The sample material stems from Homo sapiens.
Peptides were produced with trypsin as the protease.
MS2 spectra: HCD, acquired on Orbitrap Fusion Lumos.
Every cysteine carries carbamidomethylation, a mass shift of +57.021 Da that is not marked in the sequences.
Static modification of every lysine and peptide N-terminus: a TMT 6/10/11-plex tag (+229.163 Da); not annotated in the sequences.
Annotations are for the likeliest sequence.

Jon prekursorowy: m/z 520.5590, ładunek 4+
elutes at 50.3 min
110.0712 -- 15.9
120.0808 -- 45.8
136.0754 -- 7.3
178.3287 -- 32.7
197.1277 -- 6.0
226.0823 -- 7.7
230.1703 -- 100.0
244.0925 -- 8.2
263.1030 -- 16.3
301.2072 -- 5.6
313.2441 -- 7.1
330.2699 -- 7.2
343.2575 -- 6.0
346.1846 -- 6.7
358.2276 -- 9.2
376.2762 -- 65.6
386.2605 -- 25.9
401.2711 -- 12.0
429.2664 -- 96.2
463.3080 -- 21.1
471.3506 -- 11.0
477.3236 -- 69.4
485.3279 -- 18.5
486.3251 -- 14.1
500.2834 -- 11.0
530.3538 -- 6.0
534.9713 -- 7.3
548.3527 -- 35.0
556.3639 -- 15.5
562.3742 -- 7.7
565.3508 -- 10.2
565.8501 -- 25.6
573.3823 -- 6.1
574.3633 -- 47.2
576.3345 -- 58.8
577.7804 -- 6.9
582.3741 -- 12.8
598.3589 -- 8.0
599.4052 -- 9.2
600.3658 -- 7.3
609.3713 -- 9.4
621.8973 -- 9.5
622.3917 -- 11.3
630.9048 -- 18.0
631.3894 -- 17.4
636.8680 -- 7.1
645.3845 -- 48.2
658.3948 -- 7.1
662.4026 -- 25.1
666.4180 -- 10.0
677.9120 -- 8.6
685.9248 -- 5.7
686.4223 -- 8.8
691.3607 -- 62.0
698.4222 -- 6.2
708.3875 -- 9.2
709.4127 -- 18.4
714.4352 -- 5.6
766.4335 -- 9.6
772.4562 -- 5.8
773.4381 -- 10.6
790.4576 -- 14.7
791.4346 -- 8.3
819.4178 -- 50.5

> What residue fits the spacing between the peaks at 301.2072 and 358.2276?
The two peaks differ by 57.0204; this matches glycine (G), residue mass 57.0215.

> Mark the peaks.
y1 +K 376.2762
y2 +T 477.3236
y4 +NA 662.4026
y5 +Q 790.4576
y6²⁺ +K 574.3633
y7²⁺ +L 630.9048
b1 +A 301.2072
b2 +G 358.2276
b3 +A 429.2664
b4 +F 576.3345
b5 +D 691.3607
b6 +Q 819.4178
b8²⁺ +LK 645.3845
b9²⁺ +Q 709.4127
b10²⁺ +N 766.4335
y3-H2O 530.3538
y5-H2O 772.4562
y5-NH3 773.4381
y6-NH3²⁺ 565.8501
y7-H2O²⁺ 621.8973
y7-NH3²⁺ 622.3917
y8-H2O²⁺ 685.9248
y8-NH3²⁺ 686.4223
b8-NH3²⁺ 636.8680
a3 401.2711
internal DQ 244.0925
internal FD 263.1030
internal LK 471.3506
internal KQ 486.3251
internal QLK 599.4052
internal KQN 600.3658
internal DQLK 714.4352
immonium F 120.0808
cleaved tag 230.1703

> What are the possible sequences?
AGAFDQLKQNATK
Assignment confidence: secure
Next best: none

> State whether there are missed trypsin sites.
Cleavage did not occur after K8; the total is 1.

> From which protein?
Signal recognition particle subunit SRP54 (SRP54, P61011), residues 142 to 154.

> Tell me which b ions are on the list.
b1, b2, b3, b4, b5, b6, b8, b9 and b10.

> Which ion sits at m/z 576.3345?
The ion at m/z 576.3345 is b4, corresponding to the first 4 residues (AGAF), charge 1+.